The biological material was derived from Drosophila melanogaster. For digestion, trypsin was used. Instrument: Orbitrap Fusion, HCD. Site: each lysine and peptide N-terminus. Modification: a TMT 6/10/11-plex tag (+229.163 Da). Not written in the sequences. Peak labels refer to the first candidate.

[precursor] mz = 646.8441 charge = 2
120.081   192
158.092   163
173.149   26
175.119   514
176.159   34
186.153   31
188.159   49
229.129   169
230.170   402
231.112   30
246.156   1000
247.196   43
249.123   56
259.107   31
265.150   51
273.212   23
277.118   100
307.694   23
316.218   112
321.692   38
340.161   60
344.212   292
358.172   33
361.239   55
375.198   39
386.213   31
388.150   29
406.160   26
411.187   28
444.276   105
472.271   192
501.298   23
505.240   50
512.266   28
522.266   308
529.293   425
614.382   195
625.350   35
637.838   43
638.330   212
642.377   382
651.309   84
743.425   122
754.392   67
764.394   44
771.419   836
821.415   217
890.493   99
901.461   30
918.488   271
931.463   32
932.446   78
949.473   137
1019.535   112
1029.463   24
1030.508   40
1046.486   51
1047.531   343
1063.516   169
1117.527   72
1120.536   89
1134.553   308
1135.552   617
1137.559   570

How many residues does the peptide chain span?
9 residues in total.

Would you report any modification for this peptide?
The answer is no.

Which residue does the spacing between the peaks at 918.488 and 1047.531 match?
Peak-to-peak difference 129.043; matches glutamate (E), residue mass 129.043.

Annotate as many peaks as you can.
y1 +R 175.119
y2 +A 246.156
y3 +E 375.198
y4 +F 522.266
y5 +E 651.309
y6 +I 764.394
y7 +G 821.415
y8 +Q 949.473
b1 +N 344.212
b2 +Q 472.271
b3 +G 529.293
b4 +I 642.377
b5 +E 771.419
b6 +F 918.488
b7 +E 1047.531
y1-NH3 158.092
y2-NH3 229.129
y3-NH3 358.172
y4-NH3 505.240
y8-H2O 931.463
y8-NH3 932.446
b3-NH3 512.266
b4-NH3 625.350
b5-NH3 754.392
b6-NH3 901.461
b7-NH3 1030.508
a1 316.218
a2 444.276
a3 501.298
a4 614.382
a5 743.425
a6 890.493
a7 1019.535
prec-H2O++ 637.838
prec-NH3++ 638.330
internal-EF-CO 249.123
internal-EF-H2O 259.107
internal-EF 277.118
internal-EFE-H2O 388.150
internal-EFE 406.160
immonium F 120.081
intact tag 230.170

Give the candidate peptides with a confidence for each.
NQGIEFEAR
Est. probability: 0.99
Alternatives: -

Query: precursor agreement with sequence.
The calculated m/z is 646.8435, so the error is +1.0 ppm.

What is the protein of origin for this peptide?
Adenylate kinase 1 (Ak1, Q8IQG9), residues 124 to 132.

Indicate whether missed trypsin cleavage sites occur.
None present.

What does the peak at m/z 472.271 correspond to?
m/z 472.271, ion b2, the first 2 residues (NQ), charge 1+.